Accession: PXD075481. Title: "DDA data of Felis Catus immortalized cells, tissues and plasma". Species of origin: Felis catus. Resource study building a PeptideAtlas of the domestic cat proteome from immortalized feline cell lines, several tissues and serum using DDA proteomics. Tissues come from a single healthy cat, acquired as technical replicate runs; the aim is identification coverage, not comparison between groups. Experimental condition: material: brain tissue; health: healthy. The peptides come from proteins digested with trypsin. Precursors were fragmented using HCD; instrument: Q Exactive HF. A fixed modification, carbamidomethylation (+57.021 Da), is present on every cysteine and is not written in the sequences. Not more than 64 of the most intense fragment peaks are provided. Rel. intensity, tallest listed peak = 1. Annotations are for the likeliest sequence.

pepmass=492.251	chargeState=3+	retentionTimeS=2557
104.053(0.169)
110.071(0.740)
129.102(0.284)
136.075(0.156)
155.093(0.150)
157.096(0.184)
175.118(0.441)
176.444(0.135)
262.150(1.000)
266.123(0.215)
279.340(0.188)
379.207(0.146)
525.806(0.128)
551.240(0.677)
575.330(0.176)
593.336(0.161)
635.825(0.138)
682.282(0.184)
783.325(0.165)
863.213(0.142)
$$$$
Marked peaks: imm M at 104.05, imm H at 110.07, y1 at 175.12, y2 at 262.15, b2 at 266.12, b3 at 379.21, y5 at 551.24, b5-H2O at 575.33, b5 at 593.34, y6 at 682.28, y7 at 783.33
Suggested sequence: HQLITVTMSSDSR
Probability correct: 99%
Modified residues: none; Molecular formula: C60H103N19O22S; Calculated monoisotopic mass: 1473.7246 Da; Matched intensity: 73%; Bonds covered: 8 of 12; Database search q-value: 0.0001; Protein: Dihydrolipoamide acetyltransferase component of pyruvate dehydrogenase complex (PDHX, A0ABI7YLK9); Order not shown by the fragments: H1-Q2, I4-T5, S9-D11